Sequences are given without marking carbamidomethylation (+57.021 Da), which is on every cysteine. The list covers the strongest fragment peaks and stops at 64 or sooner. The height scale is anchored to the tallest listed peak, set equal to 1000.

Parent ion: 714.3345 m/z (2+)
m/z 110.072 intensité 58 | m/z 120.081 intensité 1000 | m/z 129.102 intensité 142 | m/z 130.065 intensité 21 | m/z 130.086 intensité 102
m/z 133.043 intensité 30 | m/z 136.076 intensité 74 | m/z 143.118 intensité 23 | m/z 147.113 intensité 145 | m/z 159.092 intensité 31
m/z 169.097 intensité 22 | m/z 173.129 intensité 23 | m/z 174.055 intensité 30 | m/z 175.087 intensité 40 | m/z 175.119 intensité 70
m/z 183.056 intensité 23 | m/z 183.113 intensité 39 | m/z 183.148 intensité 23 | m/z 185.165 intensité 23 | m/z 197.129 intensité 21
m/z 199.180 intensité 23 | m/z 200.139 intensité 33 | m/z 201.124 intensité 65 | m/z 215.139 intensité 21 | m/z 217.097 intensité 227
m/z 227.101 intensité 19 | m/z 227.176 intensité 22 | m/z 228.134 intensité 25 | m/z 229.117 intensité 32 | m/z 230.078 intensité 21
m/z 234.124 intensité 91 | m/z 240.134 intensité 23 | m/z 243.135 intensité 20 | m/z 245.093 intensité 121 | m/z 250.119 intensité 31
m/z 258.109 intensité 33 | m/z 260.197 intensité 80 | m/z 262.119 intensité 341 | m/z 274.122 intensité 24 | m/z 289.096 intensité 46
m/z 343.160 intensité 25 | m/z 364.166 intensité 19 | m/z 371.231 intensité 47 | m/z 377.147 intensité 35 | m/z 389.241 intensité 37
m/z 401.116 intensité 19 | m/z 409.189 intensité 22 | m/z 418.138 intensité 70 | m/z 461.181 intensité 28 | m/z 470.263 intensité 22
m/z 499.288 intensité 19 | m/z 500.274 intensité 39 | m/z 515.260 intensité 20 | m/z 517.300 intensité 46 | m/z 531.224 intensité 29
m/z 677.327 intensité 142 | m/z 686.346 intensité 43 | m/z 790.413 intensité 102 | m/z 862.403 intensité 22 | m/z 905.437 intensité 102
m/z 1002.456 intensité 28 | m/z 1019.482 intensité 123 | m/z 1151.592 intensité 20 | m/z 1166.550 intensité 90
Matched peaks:
| m/z | ion |
|---|---|
| 147.113 | y1 |
| 260.197 | y2 |
| 389.241 | y3 |
| 517.300 | y4 |
| 677.327 | y5 |
| 790.413 | y6 |
| 905.437 | y7 |
| 1019.482 | y8 |
| 1166.550 | y9 |
| 262.119 | b2 |
| 409.189 | b3 |
| 129.102 | y1-H2O |
| 130.086 | y1-NH3 |
| 371.231 | y3-H2O |
| 499.288 | y4-H2O |
| 500.274 | y4-NH3 |
| 1002.456 | y8-NH3 |
| 245.093 | b2-NH3 |
| 234.124 | a2 |
| 201.124 | int DL-CO |
| 215.139 | int EL-CO |
| 229.117 | int DL |
| 230.078 | int ND |
| 243.135 | int EL |
| 258.109 | int QE |
| 274.122 | int LC |
| 289.096 | int CQ |
| 343.160 | int NDL |
| 377.147 | int FND |
| 418.138 | int CQE |
| 531.224 | int LCQE |
| 120.081 | imm(F) |
| 133.043 | imm(C(cam)) |
Best match: FNFNDLCQELK (firm, 99%)
Molecular formula: C63H94N16O20S
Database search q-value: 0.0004

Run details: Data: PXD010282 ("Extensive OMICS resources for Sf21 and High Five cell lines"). The study's record names Spodoptera frugiperda and Trichoplusia ni. Recorded for this sample: strain: Sf21; material: cells; extract: tryptic peptides, high pH reversed-phase prefractionated; method: MaxQuant Andromeda peak list, HCD FTMS. Protease: trypsin. Fragment m/z values are singly charged equivalents where a charge could be assigned, and as recorded otherwise.